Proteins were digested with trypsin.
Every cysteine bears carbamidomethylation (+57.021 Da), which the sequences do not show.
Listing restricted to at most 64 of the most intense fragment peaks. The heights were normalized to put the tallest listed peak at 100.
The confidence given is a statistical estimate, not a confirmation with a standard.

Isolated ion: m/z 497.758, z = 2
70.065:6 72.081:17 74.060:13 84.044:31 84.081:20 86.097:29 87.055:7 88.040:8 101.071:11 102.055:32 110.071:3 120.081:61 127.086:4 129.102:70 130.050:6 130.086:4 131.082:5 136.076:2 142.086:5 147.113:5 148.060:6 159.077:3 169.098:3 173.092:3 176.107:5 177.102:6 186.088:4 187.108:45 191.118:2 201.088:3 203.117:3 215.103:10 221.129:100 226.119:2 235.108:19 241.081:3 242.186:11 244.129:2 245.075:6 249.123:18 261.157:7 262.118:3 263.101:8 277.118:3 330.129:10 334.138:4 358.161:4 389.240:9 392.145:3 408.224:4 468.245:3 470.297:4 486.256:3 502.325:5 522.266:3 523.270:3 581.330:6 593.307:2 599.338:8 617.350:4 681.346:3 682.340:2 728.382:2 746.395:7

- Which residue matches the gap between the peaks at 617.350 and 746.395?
  The residue mass of glutamate (E) is 129.043, which matches the gap of 129.045.

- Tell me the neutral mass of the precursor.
  Mass (neutral) 993.501 Da, computed as (m/z − 1.00728) × 2.

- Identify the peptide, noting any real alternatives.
  TFEDLKIE (confident, 99%)

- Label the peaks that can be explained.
  74.060 = a1; 84.044 = E-H2O immonium; 84.081 = K-NH3 immonium; 86.097 = L/I immonium; 88.040 = D immonium; 102.055 = E immonium; 120.081 = F immonium; 130.050 = y1-H2O; 148.060 = y1; 221.129 = a2; 249.123 = b2; 358.161 = EDL internal; 389.240 = y3; 392.145 = FED internal; 470.297 = DLKI internal; 486.256 = EDLK internal; 502.325 = y4; 599.338 = y5-H2O; 617.350 = y5; 728.382 = y6-H2O; 746.395 = y6

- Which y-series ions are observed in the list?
  y1, y3, y4, y5 and y6.

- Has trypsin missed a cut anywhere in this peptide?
  1 missed, following K6.

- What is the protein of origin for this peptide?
  UDP-4-amino-4,6-dideoxy-N-acetyl-beta-L-altrosamine transaminase (pseC, A0A7K1P253, Helicobacter pylori), residues 368 to 375.

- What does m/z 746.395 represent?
  The ion y6 accounts for m/z 746.395: the last 6 residues (EDLKIE), charge 1+.